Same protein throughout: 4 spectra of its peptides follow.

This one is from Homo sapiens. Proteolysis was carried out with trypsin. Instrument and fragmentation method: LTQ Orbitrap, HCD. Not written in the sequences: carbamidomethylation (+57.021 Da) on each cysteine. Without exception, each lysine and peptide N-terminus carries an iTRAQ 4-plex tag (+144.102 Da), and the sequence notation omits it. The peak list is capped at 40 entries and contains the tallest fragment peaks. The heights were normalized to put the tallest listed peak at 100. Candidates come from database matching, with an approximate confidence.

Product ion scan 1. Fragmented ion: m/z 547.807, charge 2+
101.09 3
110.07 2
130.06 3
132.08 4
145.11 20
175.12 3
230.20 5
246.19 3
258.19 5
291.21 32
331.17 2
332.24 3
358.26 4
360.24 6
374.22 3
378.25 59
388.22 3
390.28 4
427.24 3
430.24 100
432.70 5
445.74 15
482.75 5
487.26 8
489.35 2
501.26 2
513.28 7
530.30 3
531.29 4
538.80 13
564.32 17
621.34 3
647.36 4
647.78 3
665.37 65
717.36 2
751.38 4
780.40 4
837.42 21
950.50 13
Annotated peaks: 145.11 = intact tag, 230.20 = a1, 258.19 = b1, 291.21 = y1, 360.24 = y2-H2O, 378.25 = y2, 430.24 = b3, 513.28 = b4-H2O, 531.29 = b4, 538.80 = parent-H2O²⁺, 564.32 = y3, 647.36 = y4-H2O, 665.37 = y4, 717.36 = b5, 780.40 = y5, 837.42 = y6
Candidate sequences: {"IGDTWSK": "99%"}

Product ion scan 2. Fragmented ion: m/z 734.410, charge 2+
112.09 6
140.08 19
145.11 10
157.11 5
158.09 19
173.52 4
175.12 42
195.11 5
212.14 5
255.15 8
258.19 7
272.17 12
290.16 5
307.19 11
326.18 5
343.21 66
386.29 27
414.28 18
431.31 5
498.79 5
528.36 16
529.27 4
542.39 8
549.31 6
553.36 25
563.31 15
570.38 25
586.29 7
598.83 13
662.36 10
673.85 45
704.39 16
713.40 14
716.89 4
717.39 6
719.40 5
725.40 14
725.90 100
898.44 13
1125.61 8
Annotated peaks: 112.09 = imm R-NH3, 145.11 = intact tag, 157.11 = y1-H2O, 158.09 = y1-NH3, 175.12 = y1, 255.15 = y2-NH3, 258.19 = b1, 272.17 = y2, 326.18 = y3-NH3, 343.21 = y3, 386.29 = a3, 414.28 = b3, 498.79 = b9²⁺, 529.27 = y5, 542.39 = a4, 553.36 = b4-NH3, 563.31 = b10²⁺, 570.38 = b4, 586.29 = y6, 598.83 = b11²⁺, 725.40 = parent-H2O²⁺, 725.90 = parent-NH3²⁺, 898.44 = y9, 1125.61 = b10
Candidate sequences: {"LGVRPSQGGEAPR": "99%"}

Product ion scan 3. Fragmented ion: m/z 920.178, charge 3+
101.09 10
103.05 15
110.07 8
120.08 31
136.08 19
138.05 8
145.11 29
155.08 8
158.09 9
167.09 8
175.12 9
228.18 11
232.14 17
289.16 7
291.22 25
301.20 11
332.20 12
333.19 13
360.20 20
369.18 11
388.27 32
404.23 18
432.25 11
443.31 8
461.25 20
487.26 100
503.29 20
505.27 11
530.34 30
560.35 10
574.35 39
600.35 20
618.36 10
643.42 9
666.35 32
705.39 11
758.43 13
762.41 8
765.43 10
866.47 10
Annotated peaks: 136.08 = imm Y, 145.11 = intact tag, 155.08 = int. PG, 158.09 = y1-NH3, 175.12 = y1, 232.14 = b1, 333.19 = b2, 369.18 = int. PGVD, 404.23 = b3, 432.25 = y4, 443.31 = int. GLK, 487.26 = b4-H2O, 503.29 = y5, 505.27 = b4, 530.34 = int. SGLK, 574.35 = b9²⁺, 600.35 = b5-H2O, 618.36 = b5, 666.35 = y6, 705.39 = b6, 758.43 = b13²⁺, 762.41 = b7, 765.43 = y7, 866.47 = y8
Candidate sequences: {"STATISGLKPGVDYTITVYAVTGR": "99%"}

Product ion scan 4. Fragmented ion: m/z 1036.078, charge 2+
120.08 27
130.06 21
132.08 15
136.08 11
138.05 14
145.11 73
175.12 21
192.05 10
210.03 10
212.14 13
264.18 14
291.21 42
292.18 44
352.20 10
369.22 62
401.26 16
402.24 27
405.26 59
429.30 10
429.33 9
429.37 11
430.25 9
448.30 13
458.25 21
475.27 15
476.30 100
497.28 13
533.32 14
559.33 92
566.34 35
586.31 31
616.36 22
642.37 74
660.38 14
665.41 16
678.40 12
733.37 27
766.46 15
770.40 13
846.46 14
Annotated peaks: 120.08 = imm F, 145.11 = intact tag, 175.12 = y1, 264.18 = a1, 292.18 = b1, 352.20 = y3-NH3, 369.22 = y3, 405.26 = b2, 448.30 = a3, 476.30 = b3, 497.28 = y4, 559.33 = b4-H2O, 660.38 = b5-H2O, 678.40 = b5, 770.40 = y6
Candidate sequences: {"FLATTPNSLLVSWQPPR": "99%"}

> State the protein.
Fibronectin (FN1, P02751).